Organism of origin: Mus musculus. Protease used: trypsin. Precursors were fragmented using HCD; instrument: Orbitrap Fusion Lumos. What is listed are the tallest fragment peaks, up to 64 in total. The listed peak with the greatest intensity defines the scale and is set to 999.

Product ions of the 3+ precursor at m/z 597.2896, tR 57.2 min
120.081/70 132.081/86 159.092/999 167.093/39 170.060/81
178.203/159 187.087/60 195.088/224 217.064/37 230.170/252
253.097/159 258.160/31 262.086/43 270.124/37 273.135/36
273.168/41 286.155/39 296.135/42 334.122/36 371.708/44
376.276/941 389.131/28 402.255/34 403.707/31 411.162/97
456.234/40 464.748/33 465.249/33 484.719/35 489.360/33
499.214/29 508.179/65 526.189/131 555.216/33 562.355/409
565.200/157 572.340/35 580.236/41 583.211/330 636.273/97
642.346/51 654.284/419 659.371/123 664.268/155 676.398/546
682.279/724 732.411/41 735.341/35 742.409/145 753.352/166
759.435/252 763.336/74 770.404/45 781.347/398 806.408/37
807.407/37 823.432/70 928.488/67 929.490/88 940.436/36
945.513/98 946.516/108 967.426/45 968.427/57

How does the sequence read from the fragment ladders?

With a charge of 3+, the precursor at m/z 597.2896 amounts to 1788.847 Da as a neutral molecule.

y ladder (C-terminus first), start = water + proton (19.018):
y1 376.276: +357.258 = K(+229.16)
y2 562.355: +186.079 = W
y3 676.398: +114.043 = N
y4 823.432: +147.034 = M(+15.99)
Interval from the last y ion to the full peptide (MH+): 966.42 = a gap of unknown composition

b series, read from the N-terminus, beginning at a proton (1.007):
b2 195.088: +194.081 = a mass that would fit G + H
b3 296.135: +101.047 = T
b4 411.162: +115.027 = D
b5 526.189: +115.027 = D
b6 583.211: +57.022 = G
b7 682.279: +99.068 = V
b8 781.347: +99.068 = V
b9 967.426: +186.079 = W

From these steps alone: [gap 194.081]TDDGVVWM[Oxidation]NWK[TMT6plex].

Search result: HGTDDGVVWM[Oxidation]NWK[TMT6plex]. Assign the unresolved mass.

HG accounts for the 194.081 gap (calc. 194.080).
The peptide's calculated mass is 1788.846 Da.

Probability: 0.99
Peak identities:
159.092,immonium W
167.093,a2
195.088,b2
230.170,intact tag
258.160,VW-CO internal
262.086,M[Oxidation]N internal
273.168,y2-NH3^2
286.155,VW internal
296.135,b3
334.122,WM[Oxidation] internal
376.276,y1
389.131,GTDD internal
403.707,y4-NH3^2
411.162,b4
508.179,b5-H2O
526.189,b5
555.216,a6
562.355,y2
565.200,b6-H2O
583.211,b6
654.284,a7
659.371,y3-NH3
664.268,b7-H2O
676.398,y3
682.279,b7
753.352,a8
759.435,y4-CH4SO
763.336,b8-H2O
781.347,b8
806.408,y4-NH3
807.407,y4-NH3+i
823.432,y4
945.513,y5-CH4SO
946.516,y5-CH4SO+i
967.426,b9